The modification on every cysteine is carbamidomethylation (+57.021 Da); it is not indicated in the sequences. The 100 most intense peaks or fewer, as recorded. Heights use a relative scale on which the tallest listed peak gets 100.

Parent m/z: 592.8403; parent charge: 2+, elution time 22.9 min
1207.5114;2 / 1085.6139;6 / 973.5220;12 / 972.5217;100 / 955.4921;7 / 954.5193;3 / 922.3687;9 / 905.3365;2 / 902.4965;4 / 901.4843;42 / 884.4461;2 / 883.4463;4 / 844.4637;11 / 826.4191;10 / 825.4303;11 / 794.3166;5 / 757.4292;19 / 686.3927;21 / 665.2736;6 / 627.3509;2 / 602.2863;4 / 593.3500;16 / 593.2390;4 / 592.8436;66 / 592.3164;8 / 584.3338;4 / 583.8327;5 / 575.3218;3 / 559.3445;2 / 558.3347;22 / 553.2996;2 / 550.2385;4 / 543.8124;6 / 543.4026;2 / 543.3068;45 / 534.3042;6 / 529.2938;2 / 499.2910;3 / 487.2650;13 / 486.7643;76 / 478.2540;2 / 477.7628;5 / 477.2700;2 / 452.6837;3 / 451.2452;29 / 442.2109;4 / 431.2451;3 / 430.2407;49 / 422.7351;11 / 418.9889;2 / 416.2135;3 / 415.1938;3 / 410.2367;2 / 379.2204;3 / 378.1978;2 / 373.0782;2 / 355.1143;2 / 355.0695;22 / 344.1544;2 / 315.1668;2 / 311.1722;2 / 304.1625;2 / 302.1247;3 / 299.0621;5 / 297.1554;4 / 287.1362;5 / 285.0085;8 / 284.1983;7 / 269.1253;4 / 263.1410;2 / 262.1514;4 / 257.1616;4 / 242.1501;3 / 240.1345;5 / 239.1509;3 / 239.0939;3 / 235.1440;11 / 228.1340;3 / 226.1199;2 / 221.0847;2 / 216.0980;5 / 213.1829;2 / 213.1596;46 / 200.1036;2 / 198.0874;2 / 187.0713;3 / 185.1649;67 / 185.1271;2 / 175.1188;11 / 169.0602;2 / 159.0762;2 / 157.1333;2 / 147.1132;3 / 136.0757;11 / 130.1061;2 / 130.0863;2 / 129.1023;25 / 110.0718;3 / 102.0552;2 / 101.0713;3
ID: VLAGSAQKPASR - almost certain
Calculated mass: 1183.6673 Da
Error: -1.1 ppm
Stretches of unproven order: P9-A10
Identified fragments: 101.0713: imm. Q, 157.1333: internal LA-CO, 159.0762: internal SA, 175.1188: y1, 185.1271: internal LA, 185.1649: a2, 198.0874: internal AGS-H2O, 200.1036: internal AQ, 213.1596: b2, 216.0980: internal AGS, 242.1501: internal LAG, 257.1616: internal QK, 262.1514: y2, 269.1253: internal SAQ-H2O, 284.1983: b3, 287.1362: internal SAQ, 344.1544: internal GSAQ, 379.2204: y7^2+, 410.2367: b5-H2O, 422.7351: y8^2+, 430.2407: y4, 431.2451: y4 M+1, 451.2452: y9^2+, 477.7628: y10-H2O^2+, 478.2540: y10-NH3^2+, 486.7643: y10^2+, 487.2650: y10^2+ M+1, 499.2910: b6, 534.3042: y11-H2O^2+, 543.3068: y11^2+, 543.8124: y11^2+ M+1, 558.3347: y5, 583.8327: parent-H2O^2+, 584.3338: parent-H2O^2+ M+1, 592.8436: parent^2+, 593.3500: parent^2+ M+1, 627.3509: b7, 686.3927: y6, 757.4292: y7, 844.4637: y8, 901.4843: y9, 954.5193: y10-H2O, 955.4921: y10-NH3, 972.5217: y10, 973.5220: y10 M+1, 1085.6139: y11

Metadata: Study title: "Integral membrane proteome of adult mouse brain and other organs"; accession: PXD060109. This sample is of Mus musculus origin. Recorded for this sample: genotype: wild type; material: forebrain; extract: integral membrane fraction (carbonate-extracted); time: adult. For digestion, trypsin was used.